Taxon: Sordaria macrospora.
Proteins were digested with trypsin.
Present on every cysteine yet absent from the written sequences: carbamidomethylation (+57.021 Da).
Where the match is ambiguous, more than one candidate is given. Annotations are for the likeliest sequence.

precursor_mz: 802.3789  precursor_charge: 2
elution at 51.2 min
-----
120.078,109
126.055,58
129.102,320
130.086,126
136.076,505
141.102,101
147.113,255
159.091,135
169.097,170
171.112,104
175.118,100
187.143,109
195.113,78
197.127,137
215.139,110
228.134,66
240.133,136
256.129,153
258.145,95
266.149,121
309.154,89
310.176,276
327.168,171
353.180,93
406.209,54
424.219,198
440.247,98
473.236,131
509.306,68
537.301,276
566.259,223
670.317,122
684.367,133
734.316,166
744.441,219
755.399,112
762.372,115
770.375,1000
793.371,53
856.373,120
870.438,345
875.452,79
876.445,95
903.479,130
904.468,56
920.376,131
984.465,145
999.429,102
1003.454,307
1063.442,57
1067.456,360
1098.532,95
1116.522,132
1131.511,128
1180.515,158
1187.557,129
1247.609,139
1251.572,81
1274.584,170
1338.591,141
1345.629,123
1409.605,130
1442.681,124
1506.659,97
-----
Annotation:
  120.078 F immonium
  129.102 y1-18
  130.086 y1-17
  136.076 Y immonium
  141.102 internal PA-28
  147.113 y1
  169.097 internal PA
  195.113 b2
  256.129 internal PAS
  266.149 b3
  310.176 y2
  327.168 internal PASA
  353.180 b4
  406.209 b5-18
  424.219 b5
  440.247 internal PASAI
  473.236 y3
  509.306 a6
  537.301 b6
  670.317 y5-64
  684.367 b7
  734.316 y5
  755.399 b8
  770.375 p-64^2+
  793.371 p-18^2+
  870.438 b9
  920.376 y7
  984.465 b10
  1003.454 y8-64
  1067.456 y8
  1131.511 b11
  1180.515 y9
  1251.572 y10
  1338.591 y11
  1442.681 y13-64
Candidates:
  PPASAIFADNM(+15.99)YYK - 0.99
Formula: C74H106N16O22S | Calculated monoisotopic mass: 1602.7388 Da | Mass error: +2.8 ppm | Bond coverage: 12 of 13 | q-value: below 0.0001 | From protein: Amidohydrolase-related domain-containing protein (SMACR_09539, A0A8S9A0V4) | Position in protein: 410-423 | Measured neutral mass: 1602.743 Da | Cleavage: one end was not made by the enzyme